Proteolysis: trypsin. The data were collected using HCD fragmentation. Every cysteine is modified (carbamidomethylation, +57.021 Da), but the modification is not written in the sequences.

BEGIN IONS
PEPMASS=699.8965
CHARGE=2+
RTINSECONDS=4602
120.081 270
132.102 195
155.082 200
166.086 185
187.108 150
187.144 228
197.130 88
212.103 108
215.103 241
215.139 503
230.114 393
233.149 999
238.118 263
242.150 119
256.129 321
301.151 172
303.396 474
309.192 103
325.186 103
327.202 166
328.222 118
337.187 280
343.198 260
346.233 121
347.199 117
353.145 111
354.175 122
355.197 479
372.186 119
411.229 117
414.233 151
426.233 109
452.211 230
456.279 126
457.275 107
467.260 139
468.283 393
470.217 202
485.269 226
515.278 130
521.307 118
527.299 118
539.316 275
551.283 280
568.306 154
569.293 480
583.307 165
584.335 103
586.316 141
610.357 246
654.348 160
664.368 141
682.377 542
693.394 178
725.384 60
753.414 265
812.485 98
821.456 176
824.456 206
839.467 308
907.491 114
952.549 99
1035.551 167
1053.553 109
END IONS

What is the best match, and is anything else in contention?
VDPGTVIAATQLTL
Conf.: confident

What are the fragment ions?
y1 (132.10); a2 (187.11); b2 (215.10); y2-H2O (215.14); y2 (233.15); internal PGT-H2O (238.12); internal PGT (256.13); internal ATQ (301.15); internal TQL-H2O (325.19); y3-H2O (328.22); internal TQL (343.20); y3 (346.23); internal PGTV (355.20); internal AATQ (372.19); internal ATQL (414.23); b5-H2O (452.21); y4-H2O (456.28); internal PGTVI (468.28); internal PGTVIA (539.32); b6-H2O (551.28); b6 (569.29); b7-H2O (664.37); b7 (682.38); b8 (753.41); y8-H2O (812.49); b9 (824.46); b10-H2O (907.49); b11-H2O (1035.55); b11 (1053.55)